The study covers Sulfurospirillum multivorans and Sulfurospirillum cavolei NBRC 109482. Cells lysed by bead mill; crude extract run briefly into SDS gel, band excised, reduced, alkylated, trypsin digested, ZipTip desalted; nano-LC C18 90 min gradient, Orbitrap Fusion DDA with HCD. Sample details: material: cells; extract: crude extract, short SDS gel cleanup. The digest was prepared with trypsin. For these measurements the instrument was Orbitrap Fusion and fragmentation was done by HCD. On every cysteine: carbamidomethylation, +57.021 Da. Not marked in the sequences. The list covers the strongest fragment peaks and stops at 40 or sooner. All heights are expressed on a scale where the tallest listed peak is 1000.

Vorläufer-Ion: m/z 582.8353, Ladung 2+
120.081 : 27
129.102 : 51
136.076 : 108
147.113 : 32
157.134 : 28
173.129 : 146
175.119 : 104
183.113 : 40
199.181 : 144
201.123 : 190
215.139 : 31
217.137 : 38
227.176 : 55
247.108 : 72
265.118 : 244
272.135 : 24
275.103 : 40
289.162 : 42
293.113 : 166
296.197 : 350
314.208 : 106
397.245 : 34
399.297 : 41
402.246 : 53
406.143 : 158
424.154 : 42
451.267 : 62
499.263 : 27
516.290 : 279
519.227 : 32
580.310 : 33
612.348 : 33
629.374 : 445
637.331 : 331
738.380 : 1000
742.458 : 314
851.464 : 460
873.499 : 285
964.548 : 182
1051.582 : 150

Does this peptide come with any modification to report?
No, none.

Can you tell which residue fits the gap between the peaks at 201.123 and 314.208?
Subtraction gives 113.085, which matches the residue mass of leucine or isoleucine (L/I) (113.084).

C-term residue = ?
R = arginine.

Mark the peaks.
175.119 = y1, 451.267 = y3, 580.310 = y4, 637.331 = y5, 738.380 = y6, 851.464 = y7, 964.548 = y8, 1051.582 = y9, 201.123 = b2, 314.208 = b3, 183.113 = b2-18, 296.197 = b3-18, 173.129 = a2, 199.181 = int(LI-28), 215.139 = int(IT), 227.176 = int(LI), 265.118 = int(EY-28), 275.103 = int(EY-18), 293.113 = int(EY), 136.076 = Imm-Y

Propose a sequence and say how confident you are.
LSLITGEYIR - 99%

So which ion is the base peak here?
For m/z 738.380, the assignment is y6: the last 6 residues (TGEYIR), charge 1+.

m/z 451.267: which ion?
m/z 451.267 corresponds to y3, i.e. the last 3 residues (YIR), charge 1+.